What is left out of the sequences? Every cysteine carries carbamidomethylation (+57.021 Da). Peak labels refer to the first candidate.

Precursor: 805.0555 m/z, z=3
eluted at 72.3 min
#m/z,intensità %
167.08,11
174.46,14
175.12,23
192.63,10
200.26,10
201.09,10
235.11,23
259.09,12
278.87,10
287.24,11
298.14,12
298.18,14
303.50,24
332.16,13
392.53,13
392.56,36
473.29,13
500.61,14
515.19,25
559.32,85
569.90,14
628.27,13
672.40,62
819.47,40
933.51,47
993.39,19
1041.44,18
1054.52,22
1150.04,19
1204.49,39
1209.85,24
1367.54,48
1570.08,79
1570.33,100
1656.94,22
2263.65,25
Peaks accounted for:
175.12,y1
559.32,y5
672.40,y6
819.47,y7
933.51,y8
1041.44,b9
1204.49,b10
1367.54,b11
235.11,a2
298.18,internal-ISP
Call: DFEAGRYDSYYLNFISPISR
Conf.: 90%
Modified residues: none
Precursor mass error: +2.5 ppm
Share of listed intensity explained: 41%
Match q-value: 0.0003
Protein's organism: Schistosoma mansoni
Order not fixed by the main ion series: D1-S9, S16-S19

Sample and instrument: The sample comes from Schistosoma mansoni. Recorded for this sample: material: esophageal fragment; time: adult, 45 days after mouse infection. Digestion: trypsin.